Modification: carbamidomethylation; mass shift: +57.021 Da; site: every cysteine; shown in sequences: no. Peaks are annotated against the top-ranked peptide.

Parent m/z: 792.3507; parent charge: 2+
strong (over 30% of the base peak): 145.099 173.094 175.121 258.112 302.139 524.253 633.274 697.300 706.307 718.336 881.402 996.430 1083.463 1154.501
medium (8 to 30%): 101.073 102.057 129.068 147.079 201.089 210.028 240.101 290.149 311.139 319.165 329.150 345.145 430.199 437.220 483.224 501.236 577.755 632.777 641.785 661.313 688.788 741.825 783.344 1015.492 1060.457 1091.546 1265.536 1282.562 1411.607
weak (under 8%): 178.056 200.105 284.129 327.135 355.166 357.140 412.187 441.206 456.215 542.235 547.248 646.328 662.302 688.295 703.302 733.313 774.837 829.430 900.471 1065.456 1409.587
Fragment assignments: 101.073 (Q immonium), 102.057 (E immonium), 145.099 (a2), 173.094 (b2), 175.121 (y1), 200.105 (internal QA), 201.089 (internal AE), 240.101 (internal EQ-18), 258.112 (internal EQ), 284.129 (b3-18), 290.149 (y2), 302.139 (b3), 311.139 (internal AEQ-18), 329.150 (internal AEQ), 412.187 (b4-18), 430.199 (b4), 437.220 (y3), 441.206 (y7(2+)), 483.224 (b5-18), 501.236 (b5), 524.253 (y4), 542.235 (y9(2+)), 577.755 (y10(2+)), 632.777 (y11-18(2+)), 633.274 (y11-17(2+)), 641.785 (y11(2+)), 661.313 (y5), 697.300 (y12-18(2+)), 703.302 (b7), 706.307 (y12(2+)), 718.336 (y6), 733.313 (y13-17(2+)), 741.825 (y13(2+)), 783.344 (parent-18(2+)), 881.402 (y7), 996.430 (y8), 1065.456 (y9-18), 1083.463 (y9), 1154.501 (y10), 1265.536 (y11-17), 1282.562 (y11), 1409.587 (b13), 1411.607 (y12)
Best hit: TAEQASDYGHSFDR
Assignment confidence: almost certain, 99%
Other possibilities: none in contention
PTMs: none
Elemental formula: C66H94N20O26
Monoisotopic mass: 1582.6648 Da
Matched intensity: 85%
Bonds covered: 13 of 13
Source protein: Endoribonuclease YbeY (ybeY, A0AAW9JR40)
Residues: 103-116
Species: Carnobacterium maltaromaticum
Neutral mass: 1582.687 Da
Order not fixed by the main ion series: none

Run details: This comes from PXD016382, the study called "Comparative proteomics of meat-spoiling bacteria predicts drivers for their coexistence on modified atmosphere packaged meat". enzyme=trypsin. How were the spectra acquired? On Q Exactive HF-X, using HCD.